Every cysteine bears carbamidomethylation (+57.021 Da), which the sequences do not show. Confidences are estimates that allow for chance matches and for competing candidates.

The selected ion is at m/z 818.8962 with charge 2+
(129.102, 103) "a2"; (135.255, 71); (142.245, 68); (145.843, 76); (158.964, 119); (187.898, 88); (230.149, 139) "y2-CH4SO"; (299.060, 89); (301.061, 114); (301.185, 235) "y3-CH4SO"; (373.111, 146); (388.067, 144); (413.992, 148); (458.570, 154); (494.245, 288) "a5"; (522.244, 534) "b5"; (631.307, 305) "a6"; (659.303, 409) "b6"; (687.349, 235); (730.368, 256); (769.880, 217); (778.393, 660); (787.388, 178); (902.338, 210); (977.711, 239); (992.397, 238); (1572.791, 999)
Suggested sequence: VGNNHHVQKEEAM(+15.99)K
Match probability: 60%

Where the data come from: Biological source: Schistosoma mansoni. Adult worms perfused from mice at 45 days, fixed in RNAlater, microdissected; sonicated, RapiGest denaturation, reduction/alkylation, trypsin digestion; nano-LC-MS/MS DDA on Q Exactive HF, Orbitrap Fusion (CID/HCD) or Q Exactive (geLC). Conditions of this sample: material: male posterior third (back end); time: adult, 45 days after mouse infection; sex: male. Peptides were produced with trypsin as the protease.